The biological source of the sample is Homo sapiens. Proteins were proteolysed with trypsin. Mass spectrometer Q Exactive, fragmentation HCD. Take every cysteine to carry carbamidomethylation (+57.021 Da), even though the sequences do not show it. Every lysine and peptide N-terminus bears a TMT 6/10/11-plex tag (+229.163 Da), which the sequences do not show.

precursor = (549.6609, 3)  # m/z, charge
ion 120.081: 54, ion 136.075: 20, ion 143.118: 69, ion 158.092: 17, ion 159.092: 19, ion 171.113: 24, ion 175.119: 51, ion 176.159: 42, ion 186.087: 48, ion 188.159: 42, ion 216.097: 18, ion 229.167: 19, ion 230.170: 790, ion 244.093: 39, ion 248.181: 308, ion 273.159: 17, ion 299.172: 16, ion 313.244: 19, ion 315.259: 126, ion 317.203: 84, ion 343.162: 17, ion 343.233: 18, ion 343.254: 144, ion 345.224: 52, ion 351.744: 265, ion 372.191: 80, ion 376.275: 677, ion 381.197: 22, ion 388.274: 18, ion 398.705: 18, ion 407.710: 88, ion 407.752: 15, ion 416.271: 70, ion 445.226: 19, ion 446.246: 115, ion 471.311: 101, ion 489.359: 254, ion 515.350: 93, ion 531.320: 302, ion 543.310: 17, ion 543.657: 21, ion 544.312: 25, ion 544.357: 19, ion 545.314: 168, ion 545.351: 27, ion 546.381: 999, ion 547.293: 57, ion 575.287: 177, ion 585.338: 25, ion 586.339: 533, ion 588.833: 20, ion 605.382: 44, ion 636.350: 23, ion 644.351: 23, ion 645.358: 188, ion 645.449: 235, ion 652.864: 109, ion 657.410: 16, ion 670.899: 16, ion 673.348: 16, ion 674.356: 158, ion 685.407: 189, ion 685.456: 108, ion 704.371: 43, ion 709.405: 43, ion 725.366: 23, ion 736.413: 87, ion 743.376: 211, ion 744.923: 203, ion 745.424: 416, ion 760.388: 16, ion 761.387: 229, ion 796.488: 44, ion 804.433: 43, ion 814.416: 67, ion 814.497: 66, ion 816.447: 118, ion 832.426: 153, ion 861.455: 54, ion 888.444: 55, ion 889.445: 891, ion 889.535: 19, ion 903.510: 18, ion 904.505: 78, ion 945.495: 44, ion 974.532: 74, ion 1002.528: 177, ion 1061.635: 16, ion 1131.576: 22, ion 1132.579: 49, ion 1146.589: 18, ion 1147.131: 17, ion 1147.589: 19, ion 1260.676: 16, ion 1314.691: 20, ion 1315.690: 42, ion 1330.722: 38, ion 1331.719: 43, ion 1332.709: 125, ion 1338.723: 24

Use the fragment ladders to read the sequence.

The 3+ precursor ion, m/z 549.6609, has neutral mass 1645.961 Da.

b-ion ladder, read starting at the N-terminus, from a single proton (1.007):
b1 343.254: +342.247 = L/I with the terminal +229.16
b2 471.311: +128.057 = Q
b3 586.339: +115.028 = D
b4 685.407: +99.068 = V
b5 816.447: +131.040 = M
b6 945.495: +129.048 = E
The gap from the last b ion to the whole peptide (MH+, less water) is 683.46, which corresponds to residues left unassigned

The steps fix LQDVME<683.46>, where a mass stands for residues that they leave open. Any L could be I.

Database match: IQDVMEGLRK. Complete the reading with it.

- GLRK[TMT6plex]: calculated 683.465, observed 683.46
Whole peptide: calculated 1645.959 Da, measured 1645.961.

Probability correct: 98%
Marked peaks:
230.170	intact tag
315.259	a1
343.162	internal QDV
343.233	y4-17(2+)
343.254	b1
351.744	y4(2+)
376.275	y1
407.752	y5-17(2+)
471.311	b2
515.350	y2-17
531.320	y7(2+)
543.657	prec-18(3+)
586.339	b3
588.833	y8(2+)
636.350	b9(2+)
644.351	y9-17(2+)
652.864	y9(2+)
657.410	a4
685.407	b4
685.456	y4-17
814.497	y5-17
816.447	b5
945.495	b6
1061.635	y7
Probable second peptide in the scan: SVEESAGLVGLK, 3+, precursor 549.66. Ions: b2 416.271, y2 489.359, b3 545.314, y3 546.381, y4 645.449, b4 674.356, b5 761.387, b6 832.426, b7 889.445, b8 1002.528